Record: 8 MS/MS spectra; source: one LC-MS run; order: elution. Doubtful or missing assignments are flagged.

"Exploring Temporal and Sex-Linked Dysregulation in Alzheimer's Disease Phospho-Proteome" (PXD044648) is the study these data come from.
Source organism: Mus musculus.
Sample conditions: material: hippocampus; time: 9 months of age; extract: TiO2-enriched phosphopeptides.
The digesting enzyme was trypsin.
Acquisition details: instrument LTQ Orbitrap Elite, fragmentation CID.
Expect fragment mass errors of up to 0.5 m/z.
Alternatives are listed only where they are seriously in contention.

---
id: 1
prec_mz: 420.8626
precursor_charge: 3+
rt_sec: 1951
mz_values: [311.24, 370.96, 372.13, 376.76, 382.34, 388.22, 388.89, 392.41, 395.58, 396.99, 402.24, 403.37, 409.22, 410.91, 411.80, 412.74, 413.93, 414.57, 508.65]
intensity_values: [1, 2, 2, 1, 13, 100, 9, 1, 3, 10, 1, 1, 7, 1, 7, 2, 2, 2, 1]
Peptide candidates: {"RNSS[+79.9663]PPPSPNK": "very weak", "RNSSPPPS[+79.9663]PNK": "very weak", "RNS[+79.9663]SPPPSPNK": "very weak"}
Same sequence; the site is what is uncertain.
Peaks accounted for under the best match: precursor-H3PO4 3+ (388.22)

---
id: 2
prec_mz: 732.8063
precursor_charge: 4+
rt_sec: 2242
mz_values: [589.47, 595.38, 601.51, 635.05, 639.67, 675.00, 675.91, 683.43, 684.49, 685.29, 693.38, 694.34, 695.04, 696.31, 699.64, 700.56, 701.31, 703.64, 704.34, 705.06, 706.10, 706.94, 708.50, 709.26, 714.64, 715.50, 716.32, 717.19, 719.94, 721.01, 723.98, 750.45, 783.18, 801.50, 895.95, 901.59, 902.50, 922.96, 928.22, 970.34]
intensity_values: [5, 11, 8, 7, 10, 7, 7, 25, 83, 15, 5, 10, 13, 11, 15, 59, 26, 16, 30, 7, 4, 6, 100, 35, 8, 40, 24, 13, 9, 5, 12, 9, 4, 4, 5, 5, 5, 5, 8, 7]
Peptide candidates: {"KGS[+79.9663]LDSDNDDEKDPQHSSNATHHADK": "weak", "KGSLDS[+79.9663]DNDDEKDPQHSSNATHHADK": "very weak"}
Same sequence; the site is what is uncertain.
Peaks accounted for under the best match: y13 2+ (715.50) | b7 (783.18) | b13 2+ (750.45) | precursor-H3PO4 4+ (708.50)

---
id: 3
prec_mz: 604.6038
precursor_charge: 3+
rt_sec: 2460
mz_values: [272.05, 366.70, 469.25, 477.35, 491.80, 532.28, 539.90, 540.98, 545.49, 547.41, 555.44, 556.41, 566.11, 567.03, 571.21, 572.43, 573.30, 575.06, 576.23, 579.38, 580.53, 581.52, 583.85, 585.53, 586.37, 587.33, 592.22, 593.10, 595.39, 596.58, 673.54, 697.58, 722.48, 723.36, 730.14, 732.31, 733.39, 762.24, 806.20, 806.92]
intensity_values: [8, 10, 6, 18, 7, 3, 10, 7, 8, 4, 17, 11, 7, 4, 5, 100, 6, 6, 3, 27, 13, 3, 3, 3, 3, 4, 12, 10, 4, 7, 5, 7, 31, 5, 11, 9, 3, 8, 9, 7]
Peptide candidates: {"LSSERDS[+79.9663]PGAPQAGTMK": "moderate"}
Peaks accounted for: y7 (732.31) | y7 2+ (366.70) | y15 2+ (806.20) | b10-H3PO4 2+ (491.80) | precursor-H3PO4 3+ (572.43) | y7 iso1 (733.39)

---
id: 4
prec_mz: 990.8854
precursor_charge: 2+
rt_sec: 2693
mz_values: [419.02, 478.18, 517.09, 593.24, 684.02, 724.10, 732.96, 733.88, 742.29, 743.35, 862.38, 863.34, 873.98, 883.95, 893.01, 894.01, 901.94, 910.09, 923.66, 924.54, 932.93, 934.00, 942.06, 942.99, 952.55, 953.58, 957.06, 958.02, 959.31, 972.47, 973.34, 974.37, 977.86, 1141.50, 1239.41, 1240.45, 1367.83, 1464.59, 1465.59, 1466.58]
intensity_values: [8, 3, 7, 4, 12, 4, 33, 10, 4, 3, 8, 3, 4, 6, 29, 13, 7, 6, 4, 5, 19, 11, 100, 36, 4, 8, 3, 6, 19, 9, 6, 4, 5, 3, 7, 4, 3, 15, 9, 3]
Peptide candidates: {"SM[+15.9949]S[+79.9663]DPKPLS[+79.9663]PTADESSR": "weak", "S[+79.9663]M[+15.9949]SDPKPLS[+79.9663]PTADESSR": "weak"}
Same sequence; the site is what is uncertain.
Peaks accounted for under the best match: y4 (478.18) | y5 (593.24) | y8 (862.38) | y11 (1239.41) | y13 (1464.59) | y13 2+ (732.96) | y15 2+ (873.98) | b4 (517.09) | b6 (742.29) | b8 (952.55) | y11-H3PO4 (1141.50) | y13-H3PO4 2+ (684.02) | b4-H3PO4 (419.02) | precursor-H3PO4 2+ (942.06) | y8 iso1 (863.34) | y11 iso1 (1240.45) | y13 iso1 (1465.59)

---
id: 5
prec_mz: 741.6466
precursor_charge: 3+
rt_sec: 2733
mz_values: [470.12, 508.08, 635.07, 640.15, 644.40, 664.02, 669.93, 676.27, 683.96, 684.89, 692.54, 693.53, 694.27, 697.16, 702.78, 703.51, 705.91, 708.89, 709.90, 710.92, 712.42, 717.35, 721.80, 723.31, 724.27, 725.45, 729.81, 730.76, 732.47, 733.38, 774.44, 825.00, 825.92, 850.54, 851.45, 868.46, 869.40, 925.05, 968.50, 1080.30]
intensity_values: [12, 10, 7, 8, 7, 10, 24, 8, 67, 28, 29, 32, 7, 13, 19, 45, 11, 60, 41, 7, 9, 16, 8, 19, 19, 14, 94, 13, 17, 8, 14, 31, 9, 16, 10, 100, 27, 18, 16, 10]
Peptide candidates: {"DTASLSTT[+79.9663]PSESPRAQATS[+79.9663]R": "very weak", "DTASLSTT[+79.9663]PSES[+79.9663]PRAQATSR": "very weak", "DTASLSTT[+79.9663]PS[+79.9663]ESPRAQATSR": "very weak", "DTASLSTT[+79.9663]PSESPRAQAT[+79.9663]SR": "very weak"}
Same sequence; the site is what is uncertain.
Peaks accounted for under the best match: y12 2+ (683.96) | y13 2+ (774.44) | y14 2+ (825.00) | y16 2+ (925.05) | y17 2+ (968.50) | y18 3+ (669.93) | y19 3+ (703.51) | b7 (676.27) | y15 2+ or y8-H3PO4 (868.46) | precursor-H3PO4 3+ (708.89)

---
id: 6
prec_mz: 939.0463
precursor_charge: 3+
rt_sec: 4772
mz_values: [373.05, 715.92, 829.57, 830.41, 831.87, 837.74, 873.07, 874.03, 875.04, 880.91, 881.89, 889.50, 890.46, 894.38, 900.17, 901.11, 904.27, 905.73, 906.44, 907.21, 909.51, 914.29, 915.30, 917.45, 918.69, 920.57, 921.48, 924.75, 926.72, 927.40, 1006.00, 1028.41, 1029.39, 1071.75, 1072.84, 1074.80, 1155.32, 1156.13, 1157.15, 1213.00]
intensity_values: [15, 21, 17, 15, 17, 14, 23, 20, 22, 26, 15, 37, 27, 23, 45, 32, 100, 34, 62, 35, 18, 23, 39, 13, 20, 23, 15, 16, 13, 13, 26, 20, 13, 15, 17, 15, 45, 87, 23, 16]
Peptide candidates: {"GGDPGDEMGVLEVES[+79.9663]PVS[+79.9663]PDDSLPEK": "strong"}
Peaks accounted for: y3 (373.05) | y8 (900.17) | y12 2+ (715.92) | y14 2+ (829.57) | y15 2+ (894.38) | b10 (915.30) | b11 (1028.41) | b17 2+ (875.04) | b18-H3PO4 2+ (909.51) | b21-H3PO4 2+ (1072.84) | b23-H2O 2+ (1213.00) | precursor-H3PO4 3+ (906.44) | y8 iso1 (901.11) | b11 iso1 (1029.39)

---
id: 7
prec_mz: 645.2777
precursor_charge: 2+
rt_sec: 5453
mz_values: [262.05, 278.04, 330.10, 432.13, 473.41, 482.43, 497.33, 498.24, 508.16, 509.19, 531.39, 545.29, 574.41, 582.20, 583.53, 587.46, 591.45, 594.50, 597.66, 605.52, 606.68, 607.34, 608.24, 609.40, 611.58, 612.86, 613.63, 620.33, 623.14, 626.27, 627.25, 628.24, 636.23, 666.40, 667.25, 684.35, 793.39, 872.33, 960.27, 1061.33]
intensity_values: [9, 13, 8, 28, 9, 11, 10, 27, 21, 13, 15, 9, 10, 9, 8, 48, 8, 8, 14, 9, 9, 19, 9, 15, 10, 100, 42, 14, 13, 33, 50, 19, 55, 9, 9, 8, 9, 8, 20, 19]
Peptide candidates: {"DLTS[+79.9663]WVTEMK": "very strong"}
Peaks accounted for: y2 (278.04) | y4 (508.16) | y5 (607.34) | y6 (793.39) | y7 (960.27) | y8 (1061.33) | y8 2+ (531.39) | y9 2+ (587.46) | b3 (330.10) | b6-H3PO4 (684.35) | precursor-H2O 2+ (636.23) | y5 iso1 (608.24)

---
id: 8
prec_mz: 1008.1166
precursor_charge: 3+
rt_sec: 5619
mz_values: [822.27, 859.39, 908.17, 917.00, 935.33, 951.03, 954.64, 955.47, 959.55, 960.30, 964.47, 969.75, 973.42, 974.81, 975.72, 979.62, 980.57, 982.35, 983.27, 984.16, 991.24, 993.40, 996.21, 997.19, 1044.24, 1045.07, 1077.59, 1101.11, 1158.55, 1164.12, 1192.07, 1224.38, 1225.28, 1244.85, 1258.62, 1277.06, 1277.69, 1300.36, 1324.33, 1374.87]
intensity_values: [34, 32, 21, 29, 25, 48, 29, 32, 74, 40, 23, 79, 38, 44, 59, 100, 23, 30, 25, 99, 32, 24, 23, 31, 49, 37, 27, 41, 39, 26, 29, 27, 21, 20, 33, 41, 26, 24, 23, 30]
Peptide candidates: {"KSEPSS[+79.9663]PDHGSSAIEQDLAALDAEMTQK": "weak", "KSEPSSPDHGSS[+79.9663]AIEQDLAALDAEMTQK": "very weak", "KS[+79.9663]EPSSPDHGSSAIEQDLAALDAEMTQK": "very weak", "KSEPS[+79.9663]SPDHGSSAIEQDLAALDAEMTQK": "very weak"}
Same sequence; the site is what is uncertain.
Peaks accounted for under the best match: y7 (822.27) | y8 (935.33) | y10 (1077.59) | y22 2+ (1164.12) | b16 2+ (859.39) | b18 2+ (973.42) | b21 2+ (1101.11) | b22 2+ (1158.55) | b24 2+ (1258.62) | b25 2+ (1324.33) | b26 2+ (1374.87) | b18-H2O 2+ (964.47) | b17 2+ or b26 3+ (917.00) | precursor-H3PO4 3+ (975.72)